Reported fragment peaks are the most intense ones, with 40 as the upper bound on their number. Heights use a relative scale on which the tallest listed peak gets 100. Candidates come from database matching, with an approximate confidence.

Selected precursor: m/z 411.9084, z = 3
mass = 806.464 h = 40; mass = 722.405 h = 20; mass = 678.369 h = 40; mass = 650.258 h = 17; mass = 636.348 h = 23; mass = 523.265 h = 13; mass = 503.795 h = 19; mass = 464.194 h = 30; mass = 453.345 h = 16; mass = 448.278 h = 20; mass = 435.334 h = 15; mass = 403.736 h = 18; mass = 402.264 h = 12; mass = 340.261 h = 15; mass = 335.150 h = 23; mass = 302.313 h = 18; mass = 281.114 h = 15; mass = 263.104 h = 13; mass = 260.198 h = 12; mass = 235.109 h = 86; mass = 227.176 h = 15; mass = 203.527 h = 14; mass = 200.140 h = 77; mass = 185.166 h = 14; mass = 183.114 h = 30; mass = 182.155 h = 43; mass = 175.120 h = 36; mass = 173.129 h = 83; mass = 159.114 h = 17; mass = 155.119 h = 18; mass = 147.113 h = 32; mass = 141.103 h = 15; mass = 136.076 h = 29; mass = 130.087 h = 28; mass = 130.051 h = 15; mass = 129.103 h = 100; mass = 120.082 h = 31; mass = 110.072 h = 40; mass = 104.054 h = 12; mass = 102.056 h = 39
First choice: NLSIKTESTLK [0.99]
Mods: none
Chemical formula: C53H96N14O19
Precursor error: +4.7 ppm
Matched intensity: 37%
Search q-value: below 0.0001
Protein match: Fatty acid-binding protein 5 (FABP5, P55052)
Protein positions: 51-61
Species: Bos taurus
Neutral mass: 1232.703 Da
What each peak is:
147.113 → y1
260.198 → y2
448.278 → y4
678.369 → y6
806.464 → y7
403.736 → y7(2+)
503.795 → y9(2+)
129.103 → y1-H2O
130.087 → y1-NH3
200.140 → a2
102.056 → imm E

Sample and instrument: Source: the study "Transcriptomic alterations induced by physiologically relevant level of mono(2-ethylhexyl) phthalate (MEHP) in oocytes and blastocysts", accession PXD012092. Material from Bos taurus was analysed. Sample conditions: material: in vitro matured oocytes (pool of 200). Enzyme: trypsin. The spectra were recorded on Q Exactive.